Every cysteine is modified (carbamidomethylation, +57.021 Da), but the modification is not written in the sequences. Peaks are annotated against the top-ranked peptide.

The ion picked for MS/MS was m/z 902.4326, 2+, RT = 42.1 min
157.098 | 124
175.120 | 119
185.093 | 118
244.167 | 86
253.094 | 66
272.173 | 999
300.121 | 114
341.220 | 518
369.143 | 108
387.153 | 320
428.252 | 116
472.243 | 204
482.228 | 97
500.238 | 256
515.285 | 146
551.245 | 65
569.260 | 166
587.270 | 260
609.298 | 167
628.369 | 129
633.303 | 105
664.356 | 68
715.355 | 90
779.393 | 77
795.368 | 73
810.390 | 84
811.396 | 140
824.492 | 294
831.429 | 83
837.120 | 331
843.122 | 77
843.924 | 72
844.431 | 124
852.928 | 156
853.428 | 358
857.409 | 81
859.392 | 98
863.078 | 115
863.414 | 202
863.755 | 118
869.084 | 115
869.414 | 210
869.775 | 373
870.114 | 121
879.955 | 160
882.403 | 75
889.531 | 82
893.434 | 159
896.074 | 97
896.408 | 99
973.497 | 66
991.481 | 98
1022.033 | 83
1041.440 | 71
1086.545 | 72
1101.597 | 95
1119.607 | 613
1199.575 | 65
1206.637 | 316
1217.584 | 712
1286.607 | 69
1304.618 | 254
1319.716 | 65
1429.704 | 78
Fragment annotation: y2 (244.167), y3 (341.220), y4 (428.252), y5 (515.285), y6 (628.369), y8 (824.492), y9 (991.481), y11 (1217.584), y11++ (609.298), y12 (1304.618), y15++ (810.390), b2 (185.093), b4 (387.153), b5 (500.238), b6 (587.270), y11-H3PO4 (1119.607), y11-H2O (1199.575), y12-H3PO4 (1206.637), y12-H2O (1286.607), y13-H3PO4 (1319.716), b4-H2O (369.143), b5-H2O (482.228), b6-H2O (569.260), a2 (157.098), a5 (472.243), internal PSD (300.121)
Top hit: SPSDLSPES(+79.97)PVLSSPPK
Match confidence: 99%
Modified residues: phosphorylation on S9
Bond coverage: 11 of 16
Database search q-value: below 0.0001
Measured neutral mass: 1802.851 Da

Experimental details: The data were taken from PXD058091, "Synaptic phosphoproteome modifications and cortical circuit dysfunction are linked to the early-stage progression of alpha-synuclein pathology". The sample originates from Mus musculus. Sample conditions: strain: C57; material: sensorimotor cortex homogenate; treatment: alpha-synuclein preformed fibrils; time: 3 months post-injection; extract: phosphopeptide enrichment (PolyMAC). The enzyme used for digestion was trypsin. Fragmentation: HCD; instrument: Orbitrap Fusion Lumos.